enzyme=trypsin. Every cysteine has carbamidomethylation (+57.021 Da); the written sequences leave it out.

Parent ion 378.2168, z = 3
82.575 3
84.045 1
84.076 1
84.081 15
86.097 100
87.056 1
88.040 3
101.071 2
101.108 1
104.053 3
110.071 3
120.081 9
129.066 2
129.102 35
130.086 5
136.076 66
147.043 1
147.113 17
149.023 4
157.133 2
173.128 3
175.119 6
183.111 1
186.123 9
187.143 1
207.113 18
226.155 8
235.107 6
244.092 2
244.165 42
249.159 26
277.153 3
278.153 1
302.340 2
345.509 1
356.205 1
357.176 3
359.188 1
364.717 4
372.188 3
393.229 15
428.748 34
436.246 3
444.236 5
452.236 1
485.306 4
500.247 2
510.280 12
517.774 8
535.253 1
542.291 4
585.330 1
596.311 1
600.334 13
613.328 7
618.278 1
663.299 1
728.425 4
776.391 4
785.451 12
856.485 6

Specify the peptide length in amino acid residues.
Peptide length = 10 residues.

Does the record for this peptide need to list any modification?
The answer is no.

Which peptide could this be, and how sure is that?
- IYAGKDQLPK (0.99)

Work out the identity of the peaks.
immonium Q-NH3 84.05 | immonium K-NH3 84.08 | immonium L/I 86.10 | immonium D 88.04 | immonium Q 101.07 | immonium K 101.11 | internal AG 129.07 | y1-H2O 129.10 | y1-NH3 130.09 | immonium Y 136.08 | y1 147.11 | internal GK 186.12 | internal YA-CO 207.11 | y2-H2O 226.16 | internal YA 235.11 | internal DQ 244.09 | y2 244.17 | a2 249.16 | b2 277.15 | y6-NH3 2+ 356.21 | internal DQL 357.18 | y6 2+ 364.72 | internal KDQ 372.19 | y7 2+ 393.23 | y8 2+ 428.75 | y4 485.31 | y9 2+ 510.28 | y5 600.33 | y6 728.43 | b7 776.39 | y7 785.45 | y8 856.49

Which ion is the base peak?
m/z 86.097 corresponds to immonium L/I, i.e. the immonium ion of leucine or isoleucine.